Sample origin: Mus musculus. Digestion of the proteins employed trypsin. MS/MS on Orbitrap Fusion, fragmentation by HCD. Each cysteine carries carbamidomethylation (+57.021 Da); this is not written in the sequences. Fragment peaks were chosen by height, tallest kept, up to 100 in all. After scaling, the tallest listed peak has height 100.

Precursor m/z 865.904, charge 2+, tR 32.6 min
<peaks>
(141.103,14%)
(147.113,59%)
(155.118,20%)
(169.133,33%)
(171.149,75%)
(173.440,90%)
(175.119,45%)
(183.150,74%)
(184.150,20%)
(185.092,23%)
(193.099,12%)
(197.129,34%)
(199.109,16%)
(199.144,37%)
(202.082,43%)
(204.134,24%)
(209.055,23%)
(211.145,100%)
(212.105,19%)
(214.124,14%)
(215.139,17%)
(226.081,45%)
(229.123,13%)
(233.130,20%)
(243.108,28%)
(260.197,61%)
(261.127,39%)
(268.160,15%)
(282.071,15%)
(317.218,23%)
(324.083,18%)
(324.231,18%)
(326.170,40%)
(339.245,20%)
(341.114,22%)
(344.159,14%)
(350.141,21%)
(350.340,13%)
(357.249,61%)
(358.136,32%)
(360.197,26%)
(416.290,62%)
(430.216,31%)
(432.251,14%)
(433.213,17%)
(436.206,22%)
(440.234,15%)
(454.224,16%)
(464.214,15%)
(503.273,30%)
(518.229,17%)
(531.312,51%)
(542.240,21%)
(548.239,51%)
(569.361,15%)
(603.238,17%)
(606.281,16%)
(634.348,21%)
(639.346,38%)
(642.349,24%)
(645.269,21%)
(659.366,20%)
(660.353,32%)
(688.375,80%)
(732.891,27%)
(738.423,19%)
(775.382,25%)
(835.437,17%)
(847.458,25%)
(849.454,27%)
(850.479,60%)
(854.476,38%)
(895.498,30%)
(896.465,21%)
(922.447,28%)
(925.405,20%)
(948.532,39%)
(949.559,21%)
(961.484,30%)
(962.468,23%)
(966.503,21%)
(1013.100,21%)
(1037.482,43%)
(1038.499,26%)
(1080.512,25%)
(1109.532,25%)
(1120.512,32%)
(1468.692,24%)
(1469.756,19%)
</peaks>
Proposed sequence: VVSNFM[Oxidation]DFDEN[Deamidated]GVLK - 0.99
PTMs: oxidation on M6 and deamidation on N11 | Formula: C76H115N17O27S | Theoretical neutral mass: 1729.7869 Da | Bonds covered: 9 of 14 | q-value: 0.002 | From protein: Cytosolic 5'-nucleotidase 3A (Nt5c3a, Q9D020) | Residues whose order the peaks leave open: S3-M6, G12-V13
Annotated peaks: {"a2": 171.149, "y4": 416.290, "y2": 260.197, "y1": 147.113, "y5": 531.312, "y9": 1037.482, "b2": 199.144, "y10-CH4SO": 1120.512, "y6": 660.353, "y8": 922.447, "y7": 775.382, "y6-H2O": 642.349}